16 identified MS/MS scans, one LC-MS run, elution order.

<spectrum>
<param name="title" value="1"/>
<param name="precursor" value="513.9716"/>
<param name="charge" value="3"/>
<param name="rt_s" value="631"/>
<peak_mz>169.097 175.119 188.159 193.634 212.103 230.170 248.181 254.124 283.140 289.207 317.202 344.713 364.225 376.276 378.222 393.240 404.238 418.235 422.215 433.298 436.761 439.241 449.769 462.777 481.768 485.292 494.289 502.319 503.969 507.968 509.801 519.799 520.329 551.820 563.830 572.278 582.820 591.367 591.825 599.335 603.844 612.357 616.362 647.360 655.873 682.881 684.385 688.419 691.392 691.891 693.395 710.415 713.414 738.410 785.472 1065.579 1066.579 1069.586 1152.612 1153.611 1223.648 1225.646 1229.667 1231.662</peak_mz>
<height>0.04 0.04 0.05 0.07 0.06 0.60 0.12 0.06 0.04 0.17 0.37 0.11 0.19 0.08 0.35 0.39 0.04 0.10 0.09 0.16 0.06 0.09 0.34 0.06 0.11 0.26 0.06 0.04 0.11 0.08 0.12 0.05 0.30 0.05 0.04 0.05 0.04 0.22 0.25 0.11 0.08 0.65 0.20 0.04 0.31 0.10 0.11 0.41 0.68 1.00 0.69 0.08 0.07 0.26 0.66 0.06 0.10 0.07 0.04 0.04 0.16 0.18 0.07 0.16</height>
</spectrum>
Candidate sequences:
#1 (+229.16)-SPANRPPASGK(+229.16) (confidence 0.99)
Explained intensity: 49%
Peak assignments: y6 (785.472), y10++ (612.357), cleaved tag (230.170), y5 (688.419), y6++ (393.240), b1 (317.202), b5++ (378.222), y3 (520.329), b3 (485.292), b5-NH3 (738.410), y4 (591.367), a1 (289.207), y2 (433.298), y5++ (344.713), b4 (599.335), b6-NH3++ (418.235), internal PANR (439.241), prec-H2O+++ (507.968), y10-NH3++ (603.844), y1 (376.276), y7-NH3++ (462.777), y8-NH3++ (519.799), y9++ (563.830), internal PA (169.097), y3-H2O (502.319), internal PAN (283.140), b10++ (582.820)

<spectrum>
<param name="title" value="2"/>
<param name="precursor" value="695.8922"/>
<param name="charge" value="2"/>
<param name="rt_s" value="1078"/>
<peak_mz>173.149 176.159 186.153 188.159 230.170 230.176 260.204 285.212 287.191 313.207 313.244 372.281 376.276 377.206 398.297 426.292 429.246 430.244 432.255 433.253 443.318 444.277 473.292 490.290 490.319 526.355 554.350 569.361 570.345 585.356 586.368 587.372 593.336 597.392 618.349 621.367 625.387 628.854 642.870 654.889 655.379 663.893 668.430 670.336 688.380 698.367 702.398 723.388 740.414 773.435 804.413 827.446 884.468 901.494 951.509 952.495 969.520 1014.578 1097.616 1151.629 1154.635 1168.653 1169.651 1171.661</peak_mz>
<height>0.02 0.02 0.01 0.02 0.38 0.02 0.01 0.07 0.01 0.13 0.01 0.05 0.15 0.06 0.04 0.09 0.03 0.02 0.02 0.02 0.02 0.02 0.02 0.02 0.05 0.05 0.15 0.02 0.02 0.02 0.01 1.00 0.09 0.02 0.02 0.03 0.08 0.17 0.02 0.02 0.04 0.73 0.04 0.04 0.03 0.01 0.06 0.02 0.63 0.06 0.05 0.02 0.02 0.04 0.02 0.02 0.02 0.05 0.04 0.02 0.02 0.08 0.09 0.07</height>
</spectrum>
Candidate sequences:
#1 (+229.16)-M(+15.99)LQADPNK(+229.16) (confidence 0.99)
Explained intensity: 71%
Peak assignments: y3 (587.372), prec-CH4SO++ (663.893), b5-CH4SO (740.414), cleaved tag (230.170), b3-CH4SO (554.350), y1 (376.276), b2-CH4SO (426.292), b4-CH4SO (625.387), y4 (702.398), b1 (377.206), y5 (773.435), y2 (490.319), y7 (1014.578), b5 (804.413), y6 (901.494), y6-NH3 (884.468), y3-NH3 (570.345), b7-CH4SO (951.509), y3-H2O (569.361), y2-NH3 (473.292), b3 (618.349), b2 (490.290)

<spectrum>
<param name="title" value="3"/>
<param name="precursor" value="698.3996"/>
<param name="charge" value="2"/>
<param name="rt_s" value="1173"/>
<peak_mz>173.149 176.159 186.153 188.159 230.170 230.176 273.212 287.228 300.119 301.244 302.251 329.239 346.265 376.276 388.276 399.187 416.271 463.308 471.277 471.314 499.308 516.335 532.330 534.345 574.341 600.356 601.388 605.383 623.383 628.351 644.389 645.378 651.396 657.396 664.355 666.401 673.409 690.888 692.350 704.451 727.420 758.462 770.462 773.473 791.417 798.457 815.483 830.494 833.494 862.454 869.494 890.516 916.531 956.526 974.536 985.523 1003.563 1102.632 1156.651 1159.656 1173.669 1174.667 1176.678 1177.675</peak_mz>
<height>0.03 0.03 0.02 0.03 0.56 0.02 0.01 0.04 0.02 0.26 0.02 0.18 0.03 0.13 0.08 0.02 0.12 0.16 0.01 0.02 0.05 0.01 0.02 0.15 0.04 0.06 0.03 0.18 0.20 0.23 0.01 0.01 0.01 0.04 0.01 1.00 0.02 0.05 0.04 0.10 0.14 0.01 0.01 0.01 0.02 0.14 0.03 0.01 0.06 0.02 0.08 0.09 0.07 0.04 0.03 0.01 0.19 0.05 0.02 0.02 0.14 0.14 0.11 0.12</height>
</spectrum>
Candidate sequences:
#1 (+229.16)-VSM(+15.99)EVAASK(+229.16) (confidence 0.99)
Explained intensity: 72%
Peak assignments: prec-CH4SO++ (666.401), cleaved tag (230.170), a1 (301.244), b4-CH4SO (628.351), y8-CH4SO (1003.563), b1 (329.239), y4 (605.383), y2 (463.308), y3 (534.345), b6-CH4SO (798.457), b5-CH4SO (727.420), y1 (376.276), b2 (416.271), y5 (704.451), b7-CH4SO (869.494), a2 (388.276), y7-CH4SO (916.531), y6 (833.494), b3-CH4SO (499.308), b4 (692.350), b8-CH4SO (956.526), y6-H2O (815.483), b6 (862.454), b5 (791.417), y3-H2O (516.335), a4 (664.355)

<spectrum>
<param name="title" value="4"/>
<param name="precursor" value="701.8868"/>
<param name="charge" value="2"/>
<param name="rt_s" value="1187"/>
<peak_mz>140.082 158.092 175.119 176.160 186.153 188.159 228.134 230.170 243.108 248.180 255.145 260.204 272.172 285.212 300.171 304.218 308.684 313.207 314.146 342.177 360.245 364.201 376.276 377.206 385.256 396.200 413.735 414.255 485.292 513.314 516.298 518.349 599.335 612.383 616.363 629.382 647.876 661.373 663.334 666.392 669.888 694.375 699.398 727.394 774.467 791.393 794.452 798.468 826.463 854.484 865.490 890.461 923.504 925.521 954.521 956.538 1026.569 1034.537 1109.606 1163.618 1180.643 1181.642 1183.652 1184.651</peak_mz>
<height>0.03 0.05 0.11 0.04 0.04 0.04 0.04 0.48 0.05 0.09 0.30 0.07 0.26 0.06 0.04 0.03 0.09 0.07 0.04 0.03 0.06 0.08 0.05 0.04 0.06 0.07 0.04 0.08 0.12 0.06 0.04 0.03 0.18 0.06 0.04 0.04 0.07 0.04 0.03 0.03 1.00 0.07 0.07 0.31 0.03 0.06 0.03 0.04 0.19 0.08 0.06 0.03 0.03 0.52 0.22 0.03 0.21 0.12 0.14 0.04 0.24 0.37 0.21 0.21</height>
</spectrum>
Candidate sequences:
#1 (+229.16)-M(+15.99)TANQVQIPR (confidence 0.99)
Explained intensity: 60%
Peak assignments: prec-CH4SO++ (669.888), y8 (925.521), cleaved tag (230.170), b5-CH4SO (727.394), y2-NH3 (255.145), y2 (272.172), b7-CH4SO (954.521), y9 (1026.569), b6-CH4SO (826.463), b4-CH4SO (599.335), b3-CH4SO (485.292), y1 (175.119), b2-CH4SO (414.255), y7 (854.484), b5 (791.393), y3 (385.256), y4 (513.314), y5 (612.383), y1-NH3 (158.092), internal ANQ (314.146), b1 (377.206), b6 (890.461), b4 (663.334), internal NQV (342.177)

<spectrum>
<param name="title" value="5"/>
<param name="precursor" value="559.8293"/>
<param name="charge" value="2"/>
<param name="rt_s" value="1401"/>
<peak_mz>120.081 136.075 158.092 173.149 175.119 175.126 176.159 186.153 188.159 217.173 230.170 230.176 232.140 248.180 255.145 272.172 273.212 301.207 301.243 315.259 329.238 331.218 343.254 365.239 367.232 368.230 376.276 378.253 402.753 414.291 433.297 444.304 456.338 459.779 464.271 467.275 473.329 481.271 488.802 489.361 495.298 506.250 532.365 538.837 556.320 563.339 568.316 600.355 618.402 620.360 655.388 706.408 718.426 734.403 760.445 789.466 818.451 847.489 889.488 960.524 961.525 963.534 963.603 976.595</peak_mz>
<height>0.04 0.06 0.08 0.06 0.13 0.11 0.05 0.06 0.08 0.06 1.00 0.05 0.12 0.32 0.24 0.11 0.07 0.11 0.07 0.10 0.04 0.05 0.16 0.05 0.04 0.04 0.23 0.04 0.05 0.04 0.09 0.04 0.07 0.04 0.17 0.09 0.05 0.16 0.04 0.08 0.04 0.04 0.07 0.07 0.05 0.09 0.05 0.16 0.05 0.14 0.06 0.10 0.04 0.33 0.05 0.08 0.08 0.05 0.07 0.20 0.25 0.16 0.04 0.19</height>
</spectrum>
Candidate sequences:
#1 (+229.16)-AYVGNLPR (confidence 0.99)
Explained intensity: 42%
Peak assignments: cleaved tag (230.170), b5 (734.403), y2-NH3 (255.145), b2 (464.271), b4 (620.360), y1 (175.119), b1 (301.207), y2 (272.172), a5 (706.408), b3 (563.339), y7 (818.451), y1-NH3 (158.092), a1 (273.212), immonium Y (136.075), y6 (655.388), b6 (847.489), y5 (556.320), y3-NH3 (368.230)

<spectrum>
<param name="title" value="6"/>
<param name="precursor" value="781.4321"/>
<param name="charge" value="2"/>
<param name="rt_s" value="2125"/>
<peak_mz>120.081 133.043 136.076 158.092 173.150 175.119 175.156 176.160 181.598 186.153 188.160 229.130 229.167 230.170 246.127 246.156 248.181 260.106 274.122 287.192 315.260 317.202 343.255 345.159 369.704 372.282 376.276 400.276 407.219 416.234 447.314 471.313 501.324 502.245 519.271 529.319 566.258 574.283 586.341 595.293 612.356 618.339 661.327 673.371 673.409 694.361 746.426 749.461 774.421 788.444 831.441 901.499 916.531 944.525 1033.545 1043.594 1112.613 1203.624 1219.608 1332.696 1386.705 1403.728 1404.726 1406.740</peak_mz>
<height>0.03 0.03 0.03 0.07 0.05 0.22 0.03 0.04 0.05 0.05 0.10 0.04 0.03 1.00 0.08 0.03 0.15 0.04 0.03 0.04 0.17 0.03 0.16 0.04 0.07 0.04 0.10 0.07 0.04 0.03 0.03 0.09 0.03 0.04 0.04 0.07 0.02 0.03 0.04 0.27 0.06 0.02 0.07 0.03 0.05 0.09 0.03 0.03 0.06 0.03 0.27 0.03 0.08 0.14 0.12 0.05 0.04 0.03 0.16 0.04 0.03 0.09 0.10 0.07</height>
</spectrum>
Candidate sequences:
#1 (+229.16)-IGEGSTGIVC(+57.02)LAR (confidence 0.99)
Explained intensity: 59%
Peak assignments: cleaved tag (230.170), b7 (831.441), y1 (175.119), a1 (315.260), b1 (343.255), y12 (1219.608), b8 (944.525), y10 (1033.545), a8 (916.531), b3 (529.319), b2 (400.276), y1-NH3 (158.092), b6 (774.421), b9 (1043.594), b4 (586.341), y4-NH3 (502.245), y2-NH3 (229.130), y4 (519.271), internal C(+57.02)LA (345.159), a2 (372.282), a3 (501.324), b5 (673.371), y7 (788.444), y2 (246.156), b10 (1203.624), a6 (746.426), immonium C(cam) (133.043), y5 (618.339)

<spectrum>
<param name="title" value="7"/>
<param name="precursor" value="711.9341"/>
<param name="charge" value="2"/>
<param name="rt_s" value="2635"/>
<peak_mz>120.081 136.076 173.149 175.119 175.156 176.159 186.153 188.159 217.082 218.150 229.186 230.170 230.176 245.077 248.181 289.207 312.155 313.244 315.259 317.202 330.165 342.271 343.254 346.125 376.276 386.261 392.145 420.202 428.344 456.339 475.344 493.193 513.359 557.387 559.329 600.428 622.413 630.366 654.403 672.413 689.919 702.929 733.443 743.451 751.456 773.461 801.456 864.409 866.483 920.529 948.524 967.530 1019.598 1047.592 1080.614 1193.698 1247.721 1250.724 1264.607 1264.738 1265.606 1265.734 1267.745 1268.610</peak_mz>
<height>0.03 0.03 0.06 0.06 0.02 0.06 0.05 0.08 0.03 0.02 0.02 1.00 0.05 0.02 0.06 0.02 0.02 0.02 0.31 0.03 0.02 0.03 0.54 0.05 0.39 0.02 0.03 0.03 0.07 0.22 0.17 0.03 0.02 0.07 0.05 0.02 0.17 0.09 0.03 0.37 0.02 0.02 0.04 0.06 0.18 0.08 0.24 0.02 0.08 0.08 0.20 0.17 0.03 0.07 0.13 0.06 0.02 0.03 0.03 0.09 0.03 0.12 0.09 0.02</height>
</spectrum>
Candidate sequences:
#1 (+229.16)-LITDEFVK(+229.16) (confidence 0.99)
Explained intensity: 78%
Peak assignments: cleaved tag (230.170), b1 (343.254), y1 (376.276), b4 (672.413), a1 (315.259), b5 (801.456), b2 (456.339), b6 (948.524), y4 (751.456), y6 (967.530), y2 (475.344), y3 (622.413), y7 (1080.614), y5 (866.483), a6 (920.529), a5 (773.461), b7 (1047.592), b3 (557.387), a2 (428.344), internal TDE (346.125), y4-H2O (733.443), immonium F (120.081), internal DEF (392.145), internal TDEF (493.193), internal TD (217.082), b4-H2O (654.403), a7 (1019.598), internal ITD (330.165), prec-H2O++ (702.929), internal DE (245.077), internal ITD-H2O (312.155)
Likely interfering peptide: (+229.16)-SIEALMEMNR [z=2] - y1 (175.119), y3 (420.202), b3 (559.329), b4 (630.366), b5 (743.451), y7 (864.409)

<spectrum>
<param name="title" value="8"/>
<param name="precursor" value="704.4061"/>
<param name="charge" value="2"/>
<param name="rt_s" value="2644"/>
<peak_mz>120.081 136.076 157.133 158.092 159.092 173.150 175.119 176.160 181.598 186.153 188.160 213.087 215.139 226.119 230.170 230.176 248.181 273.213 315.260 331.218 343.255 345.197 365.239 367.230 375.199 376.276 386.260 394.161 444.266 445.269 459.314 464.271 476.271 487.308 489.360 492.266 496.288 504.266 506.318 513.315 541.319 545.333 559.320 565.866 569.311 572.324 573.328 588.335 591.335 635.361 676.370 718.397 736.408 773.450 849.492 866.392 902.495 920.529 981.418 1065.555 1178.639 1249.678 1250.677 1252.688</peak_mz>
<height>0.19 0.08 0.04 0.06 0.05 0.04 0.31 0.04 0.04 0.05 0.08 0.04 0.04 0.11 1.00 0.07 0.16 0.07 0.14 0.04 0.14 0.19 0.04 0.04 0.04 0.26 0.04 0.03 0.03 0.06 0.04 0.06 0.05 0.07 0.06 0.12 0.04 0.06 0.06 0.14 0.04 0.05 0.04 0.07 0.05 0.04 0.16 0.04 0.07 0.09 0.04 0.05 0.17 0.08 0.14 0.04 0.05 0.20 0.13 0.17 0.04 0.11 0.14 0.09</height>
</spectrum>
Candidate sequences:
#1 (+229.16)-IYETLALAER (confidence 0.99)
Explained intensity: 45%
Peak assignments: cleaved tag (230.170), y1 (175.119), b6 (920.529), b4 (736.408), y9 (1065.555), b1 (343.255), a1 (315.260), b5 (849.492), b3 (635.361), immonium Y (136.076), y7 (773.450), b2 (506.318), y1-NH3 (158.092), y8 (902.495), b4-H2O (718.397), y3 (375.199), y5 (559.320), internal YET (394.161)

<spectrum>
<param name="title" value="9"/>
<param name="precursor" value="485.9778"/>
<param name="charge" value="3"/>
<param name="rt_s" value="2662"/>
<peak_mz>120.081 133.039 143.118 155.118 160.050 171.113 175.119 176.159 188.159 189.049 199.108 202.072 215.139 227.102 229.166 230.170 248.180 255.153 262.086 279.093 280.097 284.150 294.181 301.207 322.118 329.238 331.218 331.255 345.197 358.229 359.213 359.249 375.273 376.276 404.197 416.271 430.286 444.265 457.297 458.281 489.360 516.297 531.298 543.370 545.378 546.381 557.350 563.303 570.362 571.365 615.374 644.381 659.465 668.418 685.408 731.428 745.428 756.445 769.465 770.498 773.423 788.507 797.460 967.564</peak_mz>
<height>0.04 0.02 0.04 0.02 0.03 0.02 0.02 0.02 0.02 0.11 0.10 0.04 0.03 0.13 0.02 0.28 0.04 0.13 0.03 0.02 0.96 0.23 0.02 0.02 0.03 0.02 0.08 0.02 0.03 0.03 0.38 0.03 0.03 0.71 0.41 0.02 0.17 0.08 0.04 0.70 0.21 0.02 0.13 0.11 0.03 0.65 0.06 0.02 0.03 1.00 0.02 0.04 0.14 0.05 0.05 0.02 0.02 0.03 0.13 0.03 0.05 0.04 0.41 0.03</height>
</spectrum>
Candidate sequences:
#1 (+229.16)-EVLPELGIK(+229.16) (confidence 0.99)
Explained intensity: 64%
Peak assignments: b3 (571.365), y1 (376.276), b2 (458.281), y3 (546.381), b5 (797.460), b1 (359.213), cleaved tag (230.170), y2 (489.360), a2 (430.286), y4 (659.465), a5 (769.465), internal PE (227.102), a3 (543.370), internal PE-CO (199.108), a1 (331.218), b4 (668.418), internal LG-CO (143.118), y5 (788.507), b7 (967.564), y1-NH3 (359.249), y5-H2O (770.498), internal LG (171.113)

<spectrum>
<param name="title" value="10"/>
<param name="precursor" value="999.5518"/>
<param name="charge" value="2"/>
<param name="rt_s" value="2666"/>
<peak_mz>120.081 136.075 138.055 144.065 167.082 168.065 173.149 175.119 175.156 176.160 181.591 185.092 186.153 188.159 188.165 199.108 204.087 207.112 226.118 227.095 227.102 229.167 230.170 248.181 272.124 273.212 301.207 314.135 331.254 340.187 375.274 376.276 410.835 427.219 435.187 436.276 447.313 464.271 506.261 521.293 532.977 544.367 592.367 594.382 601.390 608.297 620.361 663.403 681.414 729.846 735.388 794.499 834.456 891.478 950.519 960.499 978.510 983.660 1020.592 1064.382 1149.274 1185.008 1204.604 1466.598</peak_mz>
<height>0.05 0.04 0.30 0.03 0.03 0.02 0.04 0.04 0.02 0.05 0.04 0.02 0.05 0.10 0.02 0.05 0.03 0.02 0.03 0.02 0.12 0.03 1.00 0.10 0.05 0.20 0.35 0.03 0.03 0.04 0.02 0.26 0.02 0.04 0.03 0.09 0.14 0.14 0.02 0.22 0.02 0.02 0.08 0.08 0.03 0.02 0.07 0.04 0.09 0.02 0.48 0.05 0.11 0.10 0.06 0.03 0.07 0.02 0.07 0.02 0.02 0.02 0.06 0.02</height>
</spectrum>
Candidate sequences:
#1 (+229.16)-AYGVDVGSPEISFAK(+229.16) (confidence 0.99)
Explained intensity: 77%
Peak assignments: cleaved tag (230.170), b5 (735.388), b1 (301.207), y1 (376.276), b3 (521.293), a1 (273.212), y2 (447.313), b2 (464.271), internal PE (227.102), b6 (834.456), b7 (891.478), a2 (436.276), y4 (681.414), a4 (592.367), y3 (594.382), y7 (1020.592), b8 (978.510), b4 (620.361), b10 (1204.604), a8 (950.519), immonium F (120.081), y5 (794.499), internal PE-CO (199.108), internal GVD (272.124), y4-H2O (663.403), internal PEI (340.187), internal SPEI (427.219), immonium Y (136.075), internal SPE (314.135), b8-H2O (960.499), internal SP-H2O (167.082), internal YGVD (435.187), internal SP (185.092)

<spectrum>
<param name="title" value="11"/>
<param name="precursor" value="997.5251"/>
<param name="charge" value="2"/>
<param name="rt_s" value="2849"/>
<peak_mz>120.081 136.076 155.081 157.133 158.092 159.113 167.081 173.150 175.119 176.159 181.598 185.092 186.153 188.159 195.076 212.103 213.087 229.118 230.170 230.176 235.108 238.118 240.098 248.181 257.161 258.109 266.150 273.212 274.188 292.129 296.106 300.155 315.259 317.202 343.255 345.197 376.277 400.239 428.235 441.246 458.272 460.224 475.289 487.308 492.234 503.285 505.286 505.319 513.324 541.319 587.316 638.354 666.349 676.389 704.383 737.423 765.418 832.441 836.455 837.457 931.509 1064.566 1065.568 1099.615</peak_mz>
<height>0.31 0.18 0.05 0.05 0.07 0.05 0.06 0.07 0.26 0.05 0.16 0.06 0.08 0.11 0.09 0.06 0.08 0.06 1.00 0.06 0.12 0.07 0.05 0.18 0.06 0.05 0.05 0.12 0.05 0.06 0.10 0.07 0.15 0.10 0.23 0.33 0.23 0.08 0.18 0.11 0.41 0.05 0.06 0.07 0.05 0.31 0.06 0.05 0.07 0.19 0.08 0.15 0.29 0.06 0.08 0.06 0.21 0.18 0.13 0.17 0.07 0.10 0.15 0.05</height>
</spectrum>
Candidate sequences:
#1 (+229.16)-DM(+15.99)LYQVLAVEEPSVR (confidence 0.90)
Explained intensity: 41%
Peak assignments: cleaved tag (230.170), y4 (458.272), b1 (345.197), y1 (175.119), b3-CH4SO (541.319), b5-CH4SO (832.441), immonium Y (136.076), b2-CH4SO (428.235), y4-NH3 (441.246), a1 (317.202), y5 (587.316), b4-CH4SO (704.383), y1-NH3 (158.092), internal AVE (300.155), b6-CH4SO (931.509), y2-NH3 (257.161), y2 (274.188), b2 (492.234)

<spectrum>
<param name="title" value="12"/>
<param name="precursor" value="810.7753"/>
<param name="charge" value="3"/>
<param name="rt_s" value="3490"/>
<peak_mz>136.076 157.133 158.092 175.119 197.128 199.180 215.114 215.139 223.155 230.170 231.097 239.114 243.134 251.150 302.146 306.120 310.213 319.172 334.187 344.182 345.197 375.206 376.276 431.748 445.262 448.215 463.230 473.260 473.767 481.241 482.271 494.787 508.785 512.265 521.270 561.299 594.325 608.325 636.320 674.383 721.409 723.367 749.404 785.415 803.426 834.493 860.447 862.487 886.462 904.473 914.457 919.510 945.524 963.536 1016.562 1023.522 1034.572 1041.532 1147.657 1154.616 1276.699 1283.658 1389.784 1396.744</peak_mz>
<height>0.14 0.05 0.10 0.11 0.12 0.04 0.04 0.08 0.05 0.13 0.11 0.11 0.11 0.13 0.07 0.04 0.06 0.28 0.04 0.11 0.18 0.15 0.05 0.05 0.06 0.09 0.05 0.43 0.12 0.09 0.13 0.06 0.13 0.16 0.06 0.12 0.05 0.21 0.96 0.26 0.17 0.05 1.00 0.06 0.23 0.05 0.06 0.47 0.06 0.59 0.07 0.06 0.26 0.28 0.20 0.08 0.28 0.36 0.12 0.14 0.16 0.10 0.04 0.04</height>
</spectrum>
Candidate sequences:
#1 (+229.16)-DQYLLTALELHTELLESGR (confidence 0.99)
Explained intensity: 88%
Peak assignments: b4 (749.404), b3 (636.320), y8 (904.473), b5 (862.487), b2 (473.260), y9 (1041.532), b7 (1034.572), b6 (963.536), y3 (319.172), y6 (674.383), b6-H2O (945.524), y7 (803.426), a3 (608.325), b7-H2O (1016.562), b1 (345.197), a4 (721.409), y9-H2O++ (512.265), b9 (1276.699), y10 (1154.616), immonium Y (136.076), cleaved tag (230.170), internal LH (251.150), y5 (561.299), internal LT-H2O (197.128), b8 (1147.657), y1 (175.119), internal TE (231.097), internal LE (243.134), internal HT (239.114), internal TEL (344.182), y11 (1283.658), y1-NH3 (158.092), internal ELHT (481.241), y4 (448.215), internal LT (215.139), y9-H2O (1023.522), y3-NH3 (302.146), a2 (445.262), y7-H2O (785.415), y9++ (521.270), y8-H2O (886.462), a5 (834.493), internal LH-CO (223.155), y12 (1396.744), b10 (1389.784), y2-NH3 (215.114)

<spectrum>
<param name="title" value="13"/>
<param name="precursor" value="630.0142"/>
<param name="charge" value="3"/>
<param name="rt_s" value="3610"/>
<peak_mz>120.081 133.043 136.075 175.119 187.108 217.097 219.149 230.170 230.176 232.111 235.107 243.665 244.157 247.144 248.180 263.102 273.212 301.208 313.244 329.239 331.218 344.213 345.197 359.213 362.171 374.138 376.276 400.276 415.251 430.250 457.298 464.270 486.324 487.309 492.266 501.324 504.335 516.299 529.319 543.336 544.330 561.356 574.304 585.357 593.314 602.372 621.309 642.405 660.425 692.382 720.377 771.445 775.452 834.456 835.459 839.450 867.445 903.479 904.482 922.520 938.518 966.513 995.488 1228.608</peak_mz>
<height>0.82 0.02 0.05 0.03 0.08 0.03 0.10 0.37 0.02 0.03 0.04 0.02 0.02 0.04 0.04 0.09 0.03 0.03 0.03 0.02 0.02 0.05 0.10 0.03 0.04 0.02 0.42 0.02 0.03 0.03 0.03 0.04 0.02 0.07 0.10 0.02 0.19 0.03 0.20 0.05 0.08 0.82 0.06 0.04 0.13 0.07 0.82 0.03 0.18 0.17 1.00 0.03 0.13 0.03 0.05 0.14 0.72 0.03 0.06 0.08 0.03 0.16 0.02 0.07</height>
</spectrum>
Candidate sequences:
#1 (+229.16)-DFEVFVFDVGQK(+229.16) (confidence 0.99)
Explained intensity: 84%
Peak assignments: b4 (720.377), b3 (621.309), immonium F (120.081), y3 (561.356), b5 (867.445), y1 (376.276), cleaved tag (230.170), y2 (504.335), y4 (660.425), a4 (692.382), b6 (966.513), a5 (839.450), a3 (593.314), y5 (775.452), b2 (492.266), b1 (345.197), internal VF-CO (219.149), internal FD (263.102), y6 (922.520), y3-NH3 (544.330), y2-NH3 (487.309), b8 (1228.608), internal VFD (362.171), a2 (464.270), internal FD-CO (235.107), internal VF (247.144), a6 (938.518), y2-H2O (486.324), y2-NH3++ (244.157)

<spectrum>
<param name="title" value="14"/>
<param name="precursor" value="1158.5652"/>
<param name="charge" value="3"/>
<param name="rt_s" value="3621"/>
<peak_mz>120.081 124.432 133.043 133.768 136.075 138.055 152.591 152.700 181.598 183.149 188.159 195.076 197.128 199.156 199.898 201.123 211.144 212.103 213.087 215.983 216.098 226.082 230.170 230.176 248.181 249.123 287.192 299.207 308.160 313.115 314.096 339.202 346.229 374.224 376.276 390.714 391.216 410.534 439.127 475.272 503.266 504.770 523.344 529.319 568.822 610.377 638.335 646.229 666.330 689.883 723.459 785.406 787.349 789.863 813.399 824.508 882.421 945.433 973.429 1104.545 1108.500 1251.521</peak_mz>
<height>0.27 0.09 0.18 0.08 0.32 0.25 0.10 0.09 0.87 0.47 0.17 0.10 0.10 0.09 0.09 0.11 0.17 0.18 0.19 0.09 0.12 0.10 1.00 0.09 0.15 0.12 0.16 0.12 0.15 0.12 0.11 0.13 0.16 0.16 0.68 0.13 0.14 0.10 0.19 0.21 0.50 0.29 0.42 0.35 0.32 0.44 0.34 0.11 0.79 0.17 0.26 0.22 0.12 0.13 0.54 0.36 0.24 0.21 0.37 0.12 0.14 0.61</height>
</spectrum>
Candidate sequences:
#1 (+229.16)-GSEYFC(+57.02)YDLSQNPIQSSSDEITLSFK(+229.16) (confidence 0.90)
Explained intensity: 63%
Peak assignments: cleaved tag (230.170), b4 (666.330), y1 (376.276), b8 (1251.521), b5 (813.399), b3 (503.266), internal PI-CO (183.149), y3 (610.377), y2 (523.344), b6 (973.429), y5 (824.508), a4 (638.335), immonium Y (136.075), immonium F (120.081), y4 (723.459), a5 (785.406), a6 (945.433), a3 (475.272), internal C(+57.02)YD (439.127), internal NP (212.103), immonium C(cam) (133.043), internal PI (211.144), b2 (374.224), b1 (287.192), a2 (346.229), internal PIQ (339.202), internal SQ (216.098), internal LS (201.123)

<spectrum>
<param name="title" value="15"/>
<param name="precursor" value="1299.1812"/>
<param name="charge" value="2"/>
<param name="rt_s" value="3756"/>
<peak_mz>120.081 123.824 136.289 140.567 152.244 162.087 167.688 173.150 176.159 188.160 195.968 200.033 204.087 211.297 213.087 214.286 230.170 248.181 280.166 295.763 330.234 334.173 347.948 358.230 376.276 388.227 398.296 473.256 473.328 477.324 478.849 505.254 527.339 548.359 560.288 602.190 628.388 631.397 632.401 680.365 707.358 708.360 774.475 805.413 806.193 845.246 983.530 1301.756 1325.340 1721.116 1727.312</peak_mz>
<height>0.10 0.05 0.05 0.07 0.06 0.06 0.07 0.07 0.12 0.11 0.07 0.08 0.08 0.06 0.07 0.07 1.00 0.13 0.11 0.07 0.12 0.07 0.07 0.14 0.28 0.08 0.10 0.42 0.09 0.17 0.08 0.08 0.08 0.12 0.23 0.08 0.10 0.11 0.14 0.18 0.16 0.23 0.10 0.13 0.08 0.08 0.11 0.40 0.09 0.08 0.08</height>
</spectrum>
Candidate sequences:
#1 (+229.16)-QDSFPISLEQAVTDAAM(+15.99)ATK(+229.16) (confidence 0.90)
Explained intensity: 42%
Peak assignments: cleaved tag (230.170), b2 (473.256), y1 (376.276), b3 (560.288), y2 (477.324), b4 (707.358), b1 (358.230), y3 (548.359), a1 (330.234), y4-CH4SO (631.397), immonium F (120.081)

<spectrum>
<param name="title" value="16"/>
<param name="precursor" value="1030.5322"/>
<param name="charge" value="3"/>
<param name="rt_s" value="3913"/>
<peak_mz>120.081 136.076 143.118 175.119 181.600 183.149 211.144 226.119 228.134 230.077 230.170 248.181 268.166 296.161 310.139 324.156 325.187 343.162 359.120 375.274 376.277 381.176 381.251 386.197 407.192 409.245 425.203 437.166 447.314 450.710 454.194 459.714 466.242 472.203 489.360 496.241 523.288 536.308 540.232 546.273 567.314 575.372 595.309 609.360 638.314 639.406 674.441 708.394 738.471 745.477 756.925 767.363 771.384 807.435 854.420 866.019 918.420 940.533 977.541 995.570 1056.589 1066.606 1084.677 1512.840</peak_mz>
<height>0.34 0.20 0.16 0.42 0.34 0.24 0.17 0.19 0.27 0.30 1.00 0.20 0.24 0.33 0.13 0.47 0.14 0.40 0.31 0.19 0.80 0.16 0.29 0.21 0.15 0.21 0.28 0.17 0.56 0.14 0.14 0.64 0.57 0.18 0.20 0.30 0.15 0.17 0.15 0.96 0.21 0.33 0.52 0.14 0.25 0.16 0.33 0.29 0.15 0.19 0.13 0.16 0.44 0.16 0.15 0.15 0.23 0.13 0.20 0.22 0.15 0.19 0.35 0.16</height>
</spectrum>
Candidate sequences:
#1 (+229.16)-SNDPQM(+15.99)VAENFVPPLLDAVLIDYQR (confidence 0.90)
Explained intensity: 31%
Peak assignments: cleaved tag (230.170), b3 (546.273), y3 (466.242), b5 (771.384), y1 (175.119), immonium F (120.081), y12++ (708.394), b6 (918.420), immonium Y (136.076), y8 (977.541), internal PPLLD (536.308), y13 (1512.840), y6 (807.435), b6-CH4SO (854.420), internal PLLDAV (609.360), y13++ (756.925)

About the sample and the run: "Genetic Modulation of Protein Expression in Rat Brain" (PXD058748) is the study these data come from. Sample origin: Rattus norvegicus. Sample conditions: material: whole brain. The protein sample was treated with trypsin for digestion. MS instrument: Orbitrap Fusion | fragmentation: HCD.